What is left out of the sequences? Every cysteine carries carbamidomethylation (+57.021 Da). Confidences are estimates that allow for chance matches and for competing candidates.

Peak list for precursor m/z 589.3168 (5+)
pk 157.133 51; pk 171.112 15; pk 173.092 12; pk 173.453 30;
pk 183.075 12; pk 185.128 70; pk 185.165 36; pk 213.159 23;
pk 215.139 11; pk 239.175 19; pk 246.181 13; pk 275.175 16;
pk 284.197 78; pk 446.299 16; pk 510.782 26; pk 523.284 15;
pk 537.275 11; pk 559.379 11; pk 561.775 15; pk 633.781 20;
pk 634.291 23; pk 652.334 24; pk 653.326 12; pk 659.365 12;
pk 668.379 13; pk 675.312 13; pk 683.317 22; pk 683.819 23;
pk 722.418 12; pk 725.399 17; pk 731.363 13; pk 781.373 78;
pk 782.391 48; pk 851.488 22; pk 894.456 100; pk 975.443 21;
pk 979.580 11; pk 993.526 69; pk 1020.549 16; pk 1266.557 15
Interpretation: IAHTNPNTLVIVDNTFATPYM[+15.9949]QKPLK
Chance of being right: 0.30
Not ruled out: LAHTNPNTLVIVDNTFATPYM[+15.9949]QKPLK [0.30]
Leucine and isoleucine cannot be told apart here.
Precursor neutral mass: 2941.548 Da
Assignments (best match):
- a2, 157.133
- b2, 185.128
- y8^2, 510.782
- b5, 537.275
- y8, 1020.549

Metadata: The sample was prepared from Fusobacterium nucleatum subsp. nucleatum ATCC 23726. The study maps the RNA landscape of Fusobacterium nucleatum and tests the regulatory sRNA FoxI by proteomics. Total protein or outer membrane fractions were analysed from bacteria carrying an empty vector, a FoxI overexpression plasmid, or a plasmid expressing the mutant FoxI-3C, with a gel region of interest analysed. Conditions of this sample: strain: ATCC 23726. For digestion, trypsin was used. Instrument and fragmentation method: Orbitrap Fusion, HCD.